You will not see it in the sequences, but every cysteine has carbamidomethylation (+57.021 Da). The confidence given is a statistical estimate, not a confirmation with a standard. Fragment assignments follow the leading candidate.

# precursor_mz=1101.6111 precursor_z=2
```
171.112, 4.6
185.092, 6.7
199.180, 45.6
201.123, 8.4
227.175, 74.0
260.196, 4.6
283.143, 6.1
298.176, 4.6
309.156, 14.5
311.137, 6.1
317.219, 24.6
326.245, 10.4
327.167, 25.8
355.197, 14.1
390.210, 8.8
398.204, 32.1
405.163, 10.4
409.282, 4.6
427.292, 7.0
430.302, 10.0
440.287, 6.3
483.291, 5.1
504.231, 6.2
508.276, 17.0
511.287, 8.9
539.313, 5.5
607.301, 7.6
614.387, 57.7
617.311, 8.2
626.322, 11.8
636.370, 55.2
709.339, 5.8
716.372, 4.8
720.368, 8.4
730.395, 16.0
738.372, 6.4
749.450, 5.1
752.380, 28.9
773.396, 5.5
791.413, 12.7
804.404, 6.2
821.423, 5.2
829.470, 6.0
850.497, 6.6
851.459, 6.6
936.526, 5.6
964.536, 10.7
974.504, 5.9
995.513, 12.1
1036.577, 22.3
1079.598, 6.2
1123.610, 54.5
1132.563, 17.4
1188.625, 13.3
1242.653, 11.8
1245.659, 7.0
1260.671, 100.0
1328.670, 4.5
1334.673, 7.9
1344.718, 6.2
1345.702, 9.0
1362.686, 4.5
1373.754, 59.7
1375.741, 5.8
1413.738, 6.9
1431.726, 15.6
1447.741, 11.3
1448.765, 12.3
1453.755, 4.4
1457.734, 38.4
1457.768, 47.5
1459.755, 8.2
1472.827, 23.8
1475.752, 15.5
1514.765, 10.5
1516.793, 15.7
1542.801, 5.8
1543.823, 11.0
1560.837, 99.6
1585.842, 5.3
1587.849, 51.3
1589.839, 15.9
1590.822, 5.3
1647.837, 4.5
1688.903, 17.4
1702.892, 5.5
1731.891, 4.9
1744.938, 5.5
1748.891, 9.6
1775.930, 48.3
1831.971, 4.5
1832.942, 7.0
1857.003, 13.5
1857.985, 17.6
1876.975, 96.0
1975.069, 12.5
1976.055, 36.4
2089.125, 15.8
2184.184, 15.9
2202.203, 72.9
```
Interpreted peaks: none made
Leading candidate: unknown
Observed mass: 2201.208 Da

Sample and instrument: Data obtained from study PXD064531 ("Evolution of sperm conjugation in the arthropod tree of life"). Sample details: organism: Cuerna striata; material: spermatostyles (pooled from several males); extract: SDS-PAGE gel slice, in-gel tryptic digest; fraction: gel slice 4. Proteolysis was carried out with trypsin. Acquisition instrument: Orbitrap Fusion Lumos.